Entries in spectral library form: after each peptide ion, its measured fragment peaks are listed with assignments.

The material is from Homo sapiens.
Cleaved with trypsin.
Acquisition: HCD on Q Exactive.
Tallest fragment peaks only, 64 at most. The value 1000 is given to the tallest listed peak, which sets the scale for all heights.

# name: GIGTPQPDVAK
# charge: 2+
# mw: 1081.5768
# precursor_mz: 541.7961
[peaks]
143.118/1000 <a2>
86.097/727 <L/I immonium>
129.102/686 <y1-18>
84.081/550 <K-17 immonium>
226.118/480
529.297/448 <y5>
175.119/354
110.072/310
171.113/309 <b2>
147.113/303 <y1>
617.286/266
102.055/265
754.410/261 <y7>
120.081/257
169.133/238
84.045/238 <Q-17 immonium>
130.086/219 <y1-17>
213.088/214
159.077/191
101.071/178 <Q immonium>
136.076/178
301.060/176
379.196/153
115.086/152
197.128/151
317.219/140 <y3>
218.150/131 <y2>
312.155/130 <internal PDV>
131.081/125
228.134/108 <b3>
516.289/97
158.092/65
303.056/56
438.118/53
757.377/53
75.056/53
249.123/52
240.134/51
657.345/51
173.091/51
149.023/51
112.087/50
113.071/48
155.081/48
116.071/46
383.193/45 <internal PDVA>
326.171/45
226.083/45
240.098/44
87.056/44
258.143/44
173.128/43
283.177/43
588.343/43
157.134/43
185.092/41
459.764/40
288.203/40
311.173/40 <b4-18>
225.121/39
991.080/39
238.076/38
199.108/38
262.141/37
Assignment confidence: very high